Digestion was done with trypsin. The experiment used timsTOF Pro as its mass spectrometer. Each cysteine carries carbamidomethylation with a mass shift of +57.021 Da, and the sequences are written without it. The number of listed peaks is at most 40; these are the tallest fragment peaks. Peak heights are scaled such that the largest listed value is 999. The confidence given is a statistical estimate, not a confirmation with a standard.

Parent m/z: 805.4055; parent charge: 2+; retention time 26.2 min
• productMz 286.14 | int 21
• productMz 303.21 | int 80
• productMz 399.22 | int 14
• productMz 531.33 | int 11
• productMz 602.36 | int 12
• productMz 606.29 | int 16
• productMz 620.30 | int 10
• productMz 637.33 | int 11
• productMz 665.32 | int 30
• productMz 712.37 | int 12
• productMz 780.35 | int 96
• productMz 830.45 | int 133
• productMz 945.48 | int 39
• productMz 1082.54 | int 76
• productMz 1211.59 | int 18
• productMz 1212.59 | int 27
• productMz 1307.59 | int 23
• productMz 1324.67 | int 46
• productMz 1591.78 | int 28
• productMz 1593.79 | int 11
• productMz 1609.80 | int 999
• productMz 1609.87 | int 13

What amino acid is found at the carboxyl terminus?
Arginine, written R.

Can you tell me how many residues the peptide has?
14 residues.

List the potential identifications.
{"GEVLEHDPMALDKR": 0.99}

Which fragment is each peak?
303.21	y_2
531.33	y_4
602.36	y_5
830.45	y_7
945.48	y_8
1082.54	y_9
1211.59	y_10
606.29	y_10(2+)
1324.67	y_11
712.37	y_12(2+)
286.14	b_3
399.22	b_4
665.32	b_6
780.35	b_7
1307.59	b_12
637.33	a_6
1609.80	p
1212.59	y_10 M+1

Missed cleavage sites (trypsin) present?
1 skipped, after K13.

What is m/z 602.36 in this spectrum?
At m/z 602.36: y_5, corresponding to the last 5 residues (ALDKR), charge 1+.